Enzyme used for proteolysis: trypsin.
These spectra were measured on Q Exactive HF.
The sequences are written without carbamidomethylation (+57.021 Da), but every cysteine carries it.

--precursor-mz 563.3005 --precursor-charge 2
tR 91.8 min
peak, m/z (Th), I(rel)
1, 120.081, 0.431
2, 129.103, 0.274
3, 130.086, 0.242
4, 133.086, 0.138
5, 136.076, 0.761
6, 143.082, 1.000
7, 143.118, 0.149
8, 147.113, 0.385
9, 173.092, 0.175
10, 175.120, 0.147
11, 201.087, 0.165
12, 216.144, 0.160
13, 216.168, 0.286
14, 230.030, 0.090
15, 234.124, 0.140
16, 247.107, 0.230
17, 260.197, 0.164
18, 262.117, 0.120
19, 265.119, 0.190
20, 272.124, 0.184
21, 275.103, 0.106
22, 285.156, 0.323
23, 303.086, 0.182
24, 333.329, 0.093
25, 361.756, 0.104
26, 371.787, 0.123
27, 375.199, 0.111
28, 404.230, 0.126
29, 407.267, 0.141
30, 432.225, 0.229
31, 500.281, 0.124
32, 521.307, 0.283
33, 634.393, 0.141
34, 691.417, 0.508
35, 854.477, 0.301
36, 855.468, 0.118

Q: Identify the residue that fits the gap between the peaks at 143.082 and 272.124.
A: The difference is 129.042, which corresponds to glutamate (E), residue mass 129.043.

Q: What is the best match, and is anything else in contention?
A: AAEYGLNFIK (99%)

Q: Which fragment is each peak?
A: imm(F) at 120.081, y1-18 at 129.103, y1-17 at 130.086, imm(Y) at 136.076, b2 at 143.082, y1 at 147.113, internal-AE-28 at 173.092, internal-AE at 201.087, internal-NF-28 at 234.124, y2 at 260.197, internal-NF at 262.117, b3 at 272.124, internal-GLN at 285.156, y3 at 407.267, internal-GLNF at 432.225, y4 at 521.307, y5 at 634.393, y6 at 691.417, y7 at 854.477

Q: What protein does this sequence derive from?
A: Succinate--CoA ligase [ADP-forming] subunit beta, mitochondrial (TCA9, A0A229W2K6), residues 285 to 294.

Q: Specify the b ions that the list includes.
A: b2 and b3.

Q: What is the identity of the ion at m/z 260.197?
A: The peak at m/z 260.197 comes from y2, that is, the last 2 residues (IK), charge 1+.